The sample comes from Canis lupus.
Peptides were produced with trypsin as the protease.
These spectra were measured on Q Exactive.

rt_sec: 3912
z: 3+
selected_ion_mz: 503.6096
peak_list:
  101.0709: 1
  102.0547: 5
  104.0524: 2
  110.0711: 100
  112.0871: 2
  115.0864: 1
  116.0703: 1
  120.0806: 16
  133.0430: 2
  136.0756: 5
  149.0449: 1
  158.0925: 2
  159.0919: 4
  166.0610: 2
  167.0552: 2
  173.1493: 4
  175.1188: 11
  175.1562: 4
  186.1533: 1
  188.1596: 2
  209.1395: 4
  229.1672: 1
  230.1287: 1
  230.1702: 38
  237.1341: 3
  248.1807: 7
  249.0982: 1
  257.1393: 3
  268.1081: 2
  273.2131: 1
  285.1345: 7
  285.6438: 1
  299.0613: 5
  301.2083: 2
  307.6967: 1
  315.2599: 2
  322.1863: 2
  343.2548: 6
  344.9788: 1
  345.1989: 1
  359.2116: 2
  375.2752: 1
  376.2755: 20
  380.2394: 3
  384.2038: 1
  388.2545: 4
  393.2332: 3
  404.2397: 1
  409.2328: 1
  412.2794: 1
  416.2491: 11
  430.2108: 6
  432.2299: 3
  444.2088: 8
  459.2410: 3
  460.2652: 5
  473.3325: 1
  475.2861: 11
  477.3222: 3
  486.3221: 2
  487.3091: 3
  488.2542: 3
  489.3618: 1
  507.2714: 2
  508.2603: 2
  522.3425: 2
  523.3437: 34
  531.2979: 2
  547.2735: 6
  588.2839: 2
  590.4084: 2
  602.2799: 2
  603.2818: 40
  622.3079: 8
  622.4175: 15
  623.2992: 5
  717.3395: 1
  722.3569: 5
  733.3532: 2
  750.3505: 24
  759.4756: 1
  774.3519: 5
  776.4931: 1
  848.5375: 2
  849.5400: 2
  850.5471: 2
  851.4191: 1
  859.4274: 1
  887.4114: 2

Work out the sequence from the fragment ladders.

Taking the precursor at m/z 503.6096 with its charge of 3+, we get a neutral mass of 1507.807 Da.

y series | from C-terminus | start H2O + H+ (19.018):
y1 376.2755: +357.2577 = K(+229.16)
y2 523.3437: +147.0682 = F
y3 622.4175: +99.0738 = V
y4 759.4756: +137.0581 = H
From the last y ion up to MH+: 749.34 = a gap (residues unknown)

b ladder, starting at 1.007 for a proton, read from the N-terminus:
b1 359.2116: +358.2043 = E with the terminal +229.16
b2 488.2542: +129.0426 = E
b3 603.2818: +115.0276 = D
b4 750.3505: +147.0687 = F
b5 887.4114: +137.0609 = H
Last b -> MH+ - H2O (whole peptide): 603.39 = a gap (residues unknown)

We match the spectrum to (tmt)-EEDFHVFK(tmt), calculated mass 1507.808 Da.

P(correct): 99%
Peak assignments: 376.28 (y1), 523.34 (y2), 622.42 (y3), 759.48 (y4), 380.24 (y4++), 359.21 (b1), 488.25 (b2), 603.28 (b3), 750.35 (b4), 887.41 (b5), 444.21 (b5++), 460.27 (a2), 722.36 (a4), 209.14 (int. HV-CO), 237.13 (int. HV), 257.14 (int. FH-CO), 285.13 (int. FH), 384.20 (int. FHV), 102.05 (imm. E), 110.07 (imm. H), 120.08 (imm. F), 230.17 (intact tag)